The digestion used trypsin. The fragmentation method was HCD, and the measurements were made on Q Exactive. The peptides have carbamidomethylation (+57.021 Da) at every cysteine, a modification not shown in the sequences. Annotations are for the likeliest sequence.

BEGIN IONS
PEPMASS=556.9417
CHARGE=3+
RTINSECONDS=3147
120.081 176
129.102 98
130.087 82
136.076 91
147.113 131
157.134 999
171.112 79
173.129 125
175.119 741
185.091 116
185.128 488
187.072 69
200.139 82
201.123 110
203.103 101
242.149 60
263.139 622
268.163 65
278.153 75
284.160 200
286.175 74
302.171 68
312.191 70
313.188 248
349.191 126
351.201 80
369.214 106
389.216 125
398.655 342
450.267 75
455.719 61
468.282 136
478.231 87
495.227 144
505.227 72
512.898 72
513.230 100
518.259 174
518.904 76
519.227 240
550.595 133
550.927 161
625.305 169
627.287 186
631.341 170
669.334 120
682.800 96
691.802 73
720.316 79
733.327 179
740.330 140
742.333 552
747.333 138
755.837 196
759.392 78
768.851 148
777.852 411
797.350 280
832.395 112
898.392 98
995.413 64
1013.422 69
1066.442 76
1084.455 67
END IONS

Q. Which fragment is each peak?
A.
147.113  y1
278.153  y2
349.191  y3
478.231  y4
625.305  y5
740.330  y6
797.350  y7
898.392  y8
1013.422  y9
1084.455  y10
185.128  b2
286.175  b3
129.102  y1-H2O
130.087  y1-NH3
995.413  y9-H2O
1066.442  y10-H2O
268.163  b3-H2O
369.214  b4-H2O
468.282  b5-H2O
157.134  a2
284.160  int TTV-H2O
302.171  int TTV
120.081  F immonium

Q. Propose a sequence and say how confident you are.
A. ALTTVVADTGDFEAMK
Conf.: 99%
Alternative assignments: none close

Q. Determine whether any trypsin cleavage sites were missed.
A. None were missed.

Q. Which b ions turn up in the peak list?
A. b2 and b3.

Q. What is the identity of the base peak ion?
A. The peak at m/z 157.134 belongs to a2, i.e. the first 2 residues (AL), charge 1+, minus CO.

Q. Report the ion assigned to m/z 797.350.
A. m/z 797.350 is assigned as y7, that is, the last 7 residues (GDFEAMK), charge 1+.